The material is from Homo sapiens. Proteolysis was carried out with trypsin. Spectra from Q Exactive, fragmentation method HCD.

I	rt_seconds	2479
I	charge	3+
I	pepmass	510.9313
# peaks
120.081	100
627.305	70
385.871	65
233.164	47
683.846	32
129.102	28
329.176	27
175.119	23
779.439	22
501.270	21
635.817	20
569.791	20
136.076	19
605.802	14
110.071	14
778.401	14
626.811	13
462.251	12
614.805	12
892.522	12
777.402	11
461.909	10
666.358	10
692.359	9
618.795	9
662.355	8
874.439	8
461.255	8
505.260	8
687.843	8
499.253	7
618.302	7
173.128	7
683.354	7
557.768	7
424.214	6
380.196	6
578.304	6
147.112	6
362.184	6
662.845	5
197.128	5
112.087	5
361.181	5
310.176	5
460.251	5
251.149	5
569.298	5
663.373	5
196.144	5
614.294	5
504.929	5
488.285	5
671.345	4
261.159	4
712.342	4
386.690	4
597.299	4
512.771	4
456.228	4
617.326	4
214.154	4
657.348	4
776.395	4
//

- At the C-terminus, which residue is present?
  Residue: arginine (R).

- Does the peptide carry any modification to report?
  No modifications to list.

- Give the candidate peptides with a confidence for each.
    FIDNLRDRYYR 99%

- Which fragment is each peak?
  112.09 is imm. R-NH3; 120.08 is imm. F; 136.08 is imm. Y; 175.12 is y1; 233.16 is a2; 261.16 is b2; 329.18 is y4²⁺; 385.87 is y8³⁺; 386.69 is y5²⁺; 424.21 is y9³⁺; 456.23 is y6-NH3²⁺; 461.91 is y10³⁺; 504.93 is parent-H2O³⁺; 505.26 is parent-NH3³⁺; 512.77 is y7-NH3²⁺; 569.30 is y8-H2O²⁺; 569.79 is y8-NH3²⁺; 578.30 is y8²⁺; 626.81 is y9-H2O²⁺; 627.31 is y9-NH3²⁺; 635.82 is y9²⁺; 657.35 is y4; 683.35 is y10-H2O²⁺; 683.85 is y10-NH3²⁺; 692.36 is y10²⁺; 874.44 is b7